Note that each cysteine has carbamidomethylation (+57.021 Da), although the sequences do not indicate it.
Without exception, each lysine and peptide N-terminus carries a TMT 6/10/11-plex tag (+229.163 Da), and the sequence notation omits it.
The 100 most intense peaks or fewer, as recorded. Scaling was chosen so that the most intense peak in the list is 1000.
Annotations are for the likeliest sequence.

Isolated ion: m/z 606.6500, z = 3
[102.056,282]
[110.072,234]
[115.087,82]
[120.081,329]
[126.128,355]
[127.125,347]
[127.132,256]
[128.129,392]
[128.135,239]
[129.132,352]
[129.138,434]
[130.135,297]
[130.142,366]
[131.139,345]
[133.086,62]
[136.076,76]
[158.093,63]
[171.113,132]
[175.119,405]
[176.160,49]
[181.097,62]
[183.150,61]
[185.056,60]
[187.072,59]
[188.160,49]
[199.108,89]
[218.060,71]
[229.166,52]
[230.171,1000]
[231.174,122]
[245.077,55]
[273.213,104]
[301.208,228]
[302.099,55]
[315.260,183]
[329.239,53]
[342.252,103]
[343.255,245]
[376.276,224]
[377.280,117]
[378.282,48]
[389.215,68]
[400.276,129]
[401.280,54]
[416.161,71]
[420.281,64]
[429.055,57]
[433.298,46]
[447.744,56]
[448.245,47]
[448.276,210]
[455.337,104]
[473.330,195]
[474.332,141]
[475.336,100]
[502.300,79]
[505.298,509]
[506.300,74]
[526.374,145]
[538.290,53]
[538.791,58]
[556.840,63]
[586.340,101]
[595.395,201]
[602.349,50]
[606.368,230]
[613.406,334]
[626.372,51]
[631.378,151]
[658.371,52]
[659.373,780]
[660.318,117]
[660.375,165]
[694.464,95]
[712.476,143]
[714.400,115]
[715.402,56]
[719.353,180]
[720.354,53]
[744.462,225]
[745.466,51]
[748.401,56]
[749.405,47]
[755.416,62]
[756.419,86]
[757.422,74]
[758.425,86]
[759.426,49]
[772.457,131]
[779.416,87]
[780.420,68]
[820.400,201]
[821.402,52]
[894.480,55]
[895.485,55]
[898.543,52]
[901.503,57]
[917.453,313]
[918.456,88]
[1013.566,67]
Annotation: y1 +R at 175.12 | y3 +VD at 389.22 | y4 +I at 502.30 | y6 +GC at 719.35 | y7 +T at 820.40 | y8 +P at 917.45 | b1 +A at 301.21 | b2 +F at 448.28 | b3 +G at 505.30 | b4 +P at 602.35 | b5 +G at 659.37 | b6 +L at 772.46 | b7 +E at 901.50 | y1-NH3 at 158.09 | a1 at 273.21 | a2 at 420.28 | a5 at 631.38 | a6 at 744.46 | int PTGC at 416.16 | immonium E at 102.06 | immonium F at 120.08 | cleaved tag at 230.17 | reporter at 126.13 | reporter at 127.13 | reporter at 127.13 | reporter at 128.13 | reporter at 128.14 | reporter at 129.13 | reporter at 129.14 | reporter at 130.14 | reporter at 130.14 | reporter at 131.14 | cleaved tag isotope at 231.17 | b3 isotope at 506.30 | b5 isotope at 660.38 | y6 isotope at 720.35 | a6 isotope at 745.47 | y7 isotope at 821.40 | y8 isotope at 918.46
Putative peptide: AFGPGLEPTGCIVDR
Assignment confidence: 90%
Molecular formula: C77[13C]4H129N20[15N]O24S
Matched intensity: 62%
Bond coverage: 12 of 14
Protein match: Filamin-C (Flnc, Q8VHX6)
Observed mass: 1816.928 Da
Residues whose order the peaks leave open: G10-C11, V13-D14

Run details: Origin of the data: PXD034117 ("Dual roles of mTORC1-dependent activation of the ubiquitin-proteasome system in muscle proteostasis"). The sample was obtained from Mus musculus. Sample details: material: skeletal muscle. Enzyme used for proteolysis: trypsin. Run on Q Exactive HF.